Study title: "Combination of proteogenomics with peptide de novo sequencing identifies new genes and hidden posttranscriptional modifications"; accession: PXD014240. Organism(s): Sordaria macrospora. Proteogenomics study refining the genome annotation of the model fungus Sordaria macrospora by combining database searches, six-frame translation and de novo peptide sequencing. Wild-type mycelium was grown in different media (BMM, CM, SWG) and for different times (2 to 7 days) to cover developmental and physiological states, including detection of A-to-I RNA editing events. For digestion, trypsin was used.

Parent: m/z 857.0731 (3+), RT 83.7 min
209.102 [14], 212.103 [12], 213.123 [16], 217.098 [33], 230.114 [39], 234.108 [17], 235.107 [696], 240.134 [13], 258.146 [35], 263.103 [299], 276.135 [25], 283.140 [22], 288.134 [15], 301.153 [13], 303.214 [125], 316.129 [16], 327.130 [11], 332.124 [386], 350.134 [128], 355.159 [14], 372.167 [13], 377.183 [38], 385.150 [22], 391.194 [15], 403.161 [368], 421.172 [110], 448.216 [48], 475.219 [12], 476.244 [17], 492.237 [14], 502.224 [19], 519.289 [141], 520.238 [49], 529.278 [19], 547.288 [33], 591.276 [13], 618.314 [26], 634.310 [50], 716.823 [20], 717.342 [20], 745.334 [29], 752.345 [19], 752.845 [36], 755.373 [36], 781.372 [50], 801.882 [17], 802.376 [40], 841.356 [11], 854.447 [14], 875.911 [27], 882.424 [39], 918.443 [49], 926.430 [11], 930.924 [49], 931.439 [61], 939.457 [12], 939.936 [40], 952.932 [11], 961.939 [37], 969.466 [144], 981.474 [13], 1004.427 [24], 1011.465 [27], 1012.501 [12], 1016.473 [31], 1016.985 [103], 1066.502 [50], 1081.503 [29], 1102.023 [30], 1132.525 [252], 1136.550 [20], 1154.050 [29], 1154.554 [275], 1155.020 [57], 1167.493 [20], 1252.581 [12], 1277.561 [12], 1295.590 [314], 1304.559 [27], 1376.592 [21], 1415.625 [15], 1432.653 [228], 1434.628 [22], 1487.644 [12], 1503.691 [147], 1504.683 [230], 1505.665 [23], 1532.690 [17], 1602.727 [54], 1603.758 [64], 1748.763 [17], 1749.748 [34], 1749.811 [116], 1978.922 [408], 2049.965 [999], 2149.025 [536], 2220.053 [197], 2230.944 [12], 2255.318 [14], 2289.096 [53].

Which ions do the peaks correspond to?
y2 303.214, y4 519.289, y5 634.310, y6 781.372, y6^2 391.194, y7 882.424, y8 969.466, y9 1132.525, y10 1295.590, y11 1432.653, y11^2 716.823, y12 1503.691, y12^2 752.345, y13 1602.727, y13^2 801.882, y14 1749.811, y15^2 939.457, y16 1978.922, y17 2049.965, y18 2149.025, y19 2220.053, y20^2 1154.050, b2 263.103, b3 350.134, b4 421.172, b5 520.238, b6 591.276, b10 1066.502, y10-H2O 1277.561, y11-NH3 1415.625, y15-NH3^2 930.924, y16-NH3^2 981.474, y17-H2O^2 1016.473, y17-NH3^2 1016.985, y19-NH3^2 1102.023, y20-H2O 2289.096, b3-H2O 332.124, b4-H2O 403.161, b5-H2O 502.224, b8-H2O 802.376, a2 235.107, int(AH) 209.102, int(TQ-H2O) 212.103, int(TQ) 230.114, int(SAV-H2O) 240.134, int(SAV) 258.146, int(QF) 276.135, int(AHY) 372.167, int(TQF) 377.183, int(ATQF) 448.216, y12 M+1 1504.683

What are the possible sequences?
* DFSAVATQFVAHYYSTFDTDRK (prob. 99%)

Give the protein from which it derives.
Nuclear transport factor 2 (SMACR_03394, A0A8S8ZU32), residues 4 to 25.